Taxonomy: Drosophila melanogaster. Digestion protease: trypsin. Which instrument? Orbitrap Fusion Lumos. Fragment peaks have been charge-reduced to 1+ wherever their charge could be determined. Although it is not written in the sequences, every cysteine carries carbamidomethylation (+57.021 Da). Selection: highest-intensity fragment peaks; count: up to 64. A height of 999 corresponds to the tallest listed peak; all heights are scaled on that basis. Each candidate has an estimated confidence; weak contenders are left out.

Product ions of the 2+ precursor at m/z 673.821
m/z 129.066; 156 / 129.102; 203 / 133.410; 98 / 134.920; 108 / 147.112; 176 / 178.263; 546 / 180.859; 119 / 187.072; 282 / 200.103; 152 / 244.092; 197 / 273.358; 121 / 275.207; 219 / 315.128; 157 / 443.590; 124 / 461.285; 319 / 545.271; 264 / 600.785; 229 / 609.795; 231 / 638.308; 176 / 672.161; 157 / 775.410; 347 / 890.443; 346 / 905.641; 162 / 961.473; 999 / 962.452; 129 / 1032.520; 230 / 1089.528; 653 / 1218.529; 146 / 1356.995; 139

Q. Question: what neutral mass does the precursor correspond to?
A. Neutral mass = 2 × (m/z − 1.00728) = 1345.627 Da.

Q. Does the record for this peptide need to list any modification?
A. No, none to report.

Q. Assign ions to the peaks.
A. y1+ +K at 147.112; y2+ +K at 275.207; y3+ +W at 461.285; y6+ +NAE at 775.410; y7+ +D at 890.443; y8+ +A at 961.473; y9+ +A at 1032.520; y10+ +G at 1089.528; y10++ at 545.271; y11++ +E at 609.795; y12++ +G at 638.308; b2+ +AG at 129.066; b4+ +EG at 315.128; y1-H2O+ at 129.102; y11-H2O++ at 600.785; int. GE at 187.072; int. GAA at 200.103; int. GEG at 244.092

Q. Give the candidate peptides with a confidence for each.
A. AGEGAADNAEWKK
Match confidence: 99%

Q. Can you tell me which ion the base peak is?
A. Peak m/z 961.473 -> y8+: the last 8 residues (ADNAEWKK), charge 1+.

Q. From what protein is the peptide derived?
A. FI06040p (CG11844-RB, B5RIY3), residues 279 to 291 (not unique: other genes encoding it, 3).

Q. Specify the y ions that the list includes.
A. y1, y2, y3, y6, y7, y8, y9, y10, y11 and y12.